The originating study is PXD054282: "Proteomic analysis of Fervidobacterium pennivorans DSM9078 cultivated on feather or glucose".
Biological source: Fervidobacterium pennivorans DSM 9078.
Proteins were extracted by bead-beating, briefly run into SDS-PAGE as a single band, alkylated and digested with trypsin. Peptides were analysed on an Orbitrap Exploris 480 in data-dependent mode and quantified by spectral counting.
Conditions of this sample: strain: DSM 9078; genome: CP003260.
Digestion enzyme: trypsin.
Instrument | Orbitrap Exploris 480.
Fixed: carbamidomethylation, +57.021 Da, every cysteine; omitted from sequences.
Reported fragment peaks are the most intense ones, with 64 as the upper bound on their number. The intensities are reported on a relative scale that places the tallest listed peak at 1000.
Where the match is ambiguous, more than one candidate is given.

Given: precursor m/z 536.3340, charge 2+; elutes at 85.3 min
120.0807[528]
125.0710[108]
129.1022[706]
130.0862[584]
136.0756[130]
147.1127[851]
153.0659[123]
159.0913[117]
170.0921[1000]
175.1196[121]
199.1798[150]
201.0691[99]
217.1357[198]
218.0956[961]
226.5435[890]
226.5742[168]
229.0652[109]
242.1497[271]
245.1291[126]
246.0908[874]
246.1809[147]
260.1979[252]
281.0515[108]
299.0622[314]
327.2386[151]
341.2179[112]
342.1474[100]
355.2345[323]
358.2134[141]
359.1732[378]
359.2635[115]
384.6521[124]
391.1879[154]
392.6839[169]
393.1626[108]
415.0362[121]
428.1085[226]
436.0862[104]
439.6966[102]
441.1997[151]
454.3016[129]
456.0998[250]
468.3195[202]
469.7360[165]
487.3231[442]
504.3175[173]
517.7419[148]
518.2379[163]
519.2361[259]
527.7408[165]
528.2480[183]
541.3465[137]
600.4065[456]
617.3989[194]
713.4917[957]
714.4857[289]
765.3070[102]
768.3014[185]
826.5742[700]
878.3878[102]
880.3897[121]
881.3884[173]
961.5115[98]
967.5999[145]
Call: NMILLGALVK (99%)
Mods: none; Molecular formula: C49H90N12O12S; Error: +1.2 ppm; Intensity explained: 47%; Bond coverage: 7 of 9; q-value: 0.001; Specificity: one end was not made by the enzyme
Ions assigned:
- a(2), 218.10
- y(7), 713.49
- b(2), 246.09
- y(1), 147.11
- y(1)-H2O, 129.10
- y(8), 826.57
- y(1)-NH3, 130.09
- y(6), 600.41
- y(5), 487.32
- b(3), 359.17
- int LLGA, 355.23
- int LGA, 242.15
- y(2), 246.18
- int MIL, 358.21
- y(3), 359.26
- int GALV, 341.22
- b(2)-NH3, 229.07
- b(3)-NH3, 342.15